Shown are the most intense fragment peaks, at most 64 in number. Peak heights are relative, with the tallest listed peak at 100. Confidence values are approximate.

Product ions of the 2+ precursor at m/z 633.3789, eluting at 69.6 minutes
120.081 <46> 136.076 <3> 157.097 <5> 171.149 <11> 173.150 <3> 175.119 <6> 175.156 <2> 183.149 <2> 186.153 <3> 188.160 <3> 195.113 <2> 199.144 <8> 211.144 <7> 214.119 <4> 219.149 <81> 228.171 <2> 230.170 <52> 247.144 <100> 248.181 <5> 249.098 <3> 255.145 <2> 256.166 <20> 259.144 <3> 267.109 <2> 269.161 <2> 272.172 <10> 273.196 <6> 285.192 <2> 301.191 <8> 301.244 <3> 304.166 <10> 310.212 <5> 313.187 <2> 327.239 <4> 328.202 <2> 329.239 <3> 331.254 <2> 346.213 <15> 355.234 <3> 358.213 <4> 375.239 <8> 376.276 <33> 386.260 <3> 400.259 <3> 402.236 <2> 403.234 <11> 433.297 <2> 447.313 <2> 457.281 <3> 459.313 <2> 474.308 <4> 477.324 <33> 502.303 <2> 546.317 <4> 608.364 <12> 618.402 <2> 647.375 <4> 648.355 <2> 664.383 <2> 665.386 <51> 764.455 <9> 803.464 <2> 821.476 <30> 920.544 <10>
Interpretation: VFVVGVGMTK[TMT6plex] [99%]
Modifications: a TMT 6/10/11-plex tag on K10
Mass error: +1.3 ppm
Backbone bonds with an ion: 8 of 9
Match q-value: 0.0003
Source protein: Sterol carrier protein 2 (Scp2, P32020)
Location: 14-23
Taxon: Mus musculus
Observed mass: 1264.743 Da
Explained peaks:
b2 247.144
a2 219.149
cleaved tag 230.170
y4 665.386
immonium F 120.081
y2 477.324
y1 376.276
y6 821.476
int(VVG) 256.166
b3 346.213
y3 608.364
int(VV-CO) 171.149
int(FVVG) 403.234
y7 920.544
y5 764.455
int(VV) 199.144
int(VG) 157.097
int(GVG) 214.119
y4-H2O 647.375
a5 474.308
int(VVGV) 355.234
y6-H2O 803.464
y4-NH3 648.355
b5 502.303
int(VGVG) 313.187
y2-H2O 459.313
y6-H2O++ 402.236
b3-H2O 328.202

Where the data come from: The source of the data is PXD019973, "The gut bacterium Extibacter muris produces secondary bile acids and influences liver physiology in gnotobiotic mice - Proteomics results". The specimen is from Mus musculus. Sample conditions: material: liver. Digestion enzyme: trypsin. Run on Q Exactive HF.